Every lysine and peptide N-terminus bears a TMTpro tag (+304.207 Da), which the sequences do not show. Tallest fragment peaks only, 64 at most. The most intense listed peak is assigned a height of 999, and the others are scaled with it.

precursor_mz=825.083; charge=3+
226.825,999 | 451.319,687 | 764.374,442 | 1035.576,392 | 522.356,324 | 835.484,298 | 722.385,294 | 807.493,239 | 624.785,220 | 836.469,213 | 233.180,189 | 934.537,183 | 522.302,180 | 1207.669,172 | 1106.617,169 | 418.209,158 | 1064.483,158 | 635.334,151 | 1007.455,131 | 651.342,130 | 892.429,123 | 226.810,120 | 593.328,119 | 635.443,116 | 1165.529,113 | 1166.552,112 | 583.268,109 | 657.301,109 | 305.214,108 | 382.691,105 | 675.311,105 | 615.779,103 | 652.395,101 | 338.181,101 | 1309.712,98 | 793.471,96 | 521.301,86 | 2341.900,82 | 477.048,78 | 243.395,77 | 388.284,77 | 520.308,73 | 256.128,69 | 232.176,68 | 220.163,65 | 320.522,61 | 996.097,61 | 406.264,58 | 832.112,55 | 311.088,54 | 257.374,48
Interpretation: TNDEAGDGTTTATVLAQ[+0.9840]AIYR [very high, 99%]
Mods: deamidation on Q17
Theoretical neutral mass: 2472.2305 Da
Cleavages seen: 16 of 20
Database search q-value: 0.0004
Protein match: Chaperonin GroEL (groEL, Q6MRI1)
Order not shown by the fragments: A5-G6, V14-L15, A18-I19, Y20-R21
Fragment matches: 305.214 -> whole tag; 338.181 -> y2; 406.264 -> b1; 520.308 -> b2; 522.302 -> y4; 635.334 -> b3; 651.342 -> y5; 722.385 -> y6; 764.374 -> b4; 892.429 -> b6; 934.537 -> y8; 1007.455 -> b7; 1035.576 -> y9; 1064.483 -> b8; 1106.617 -> y10; 1165.529 -> b9; 1207.669 -> y11

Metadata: The proteins had been digested by trypsin. The instrument in this experiment was Orbitrap Fusion Lumos.